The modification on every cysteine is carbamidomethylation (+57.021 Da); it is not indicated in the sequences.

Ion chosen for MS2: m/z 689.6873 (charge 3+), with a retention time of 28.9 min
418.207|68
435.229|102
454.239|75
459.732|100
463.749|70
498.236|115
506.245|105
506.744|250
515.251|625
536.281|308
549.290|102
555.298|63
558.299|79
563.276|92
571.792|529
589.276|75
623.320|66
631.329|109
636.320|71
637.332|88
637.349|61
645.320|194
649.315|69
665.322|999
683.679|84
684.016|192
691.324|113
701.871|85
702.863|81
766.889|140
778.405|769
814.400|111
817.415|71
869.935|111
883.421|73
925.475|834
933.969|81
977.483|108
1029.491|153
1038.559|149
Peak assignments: 435.23 (y3), 536.28 (y4), 665.32 (y5), 778.41 (y6), 925.48 (y7), 1038.56 (y8), 869.94 (y14(2+)), 933.97 (y15(2+)), 977.48 (y16(2+)), 814.40 (b7), 1029.49 (b9), 515.25 (b9(2+)), 571.79 (b10(2+)), 645.32 (b11(2+)), 701.87 (b12(2+)), 418.21 (y3-NH3), 454.24 (y7-H2O(2+)), 883.42 (b8-H2O), 506.25 (b9-H2O(2+)), 563.28 (b10-NH3(2+)), 636.32 (b11-H2O(2+)), 683.68 (precursor-H2O(3+)), 684.02 (precursor-NH3(3+))
Plausible peptides: {"LSQDKNQSQLFIETPYR": 0.99}
Calculated mass: 2066.0433 Da
Bonds covered: 10 of 16
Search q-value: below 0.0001
Residues whose order the peaks leave open: D4-Q7, S8-Q9, P15-R17

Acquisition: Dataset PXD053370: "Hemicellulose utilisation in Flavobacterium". The sample comes from Flavobacterium sp. F52. The peptides come from proteins digested with trypsin. The spectra were recorded on Orbitrap Fusion.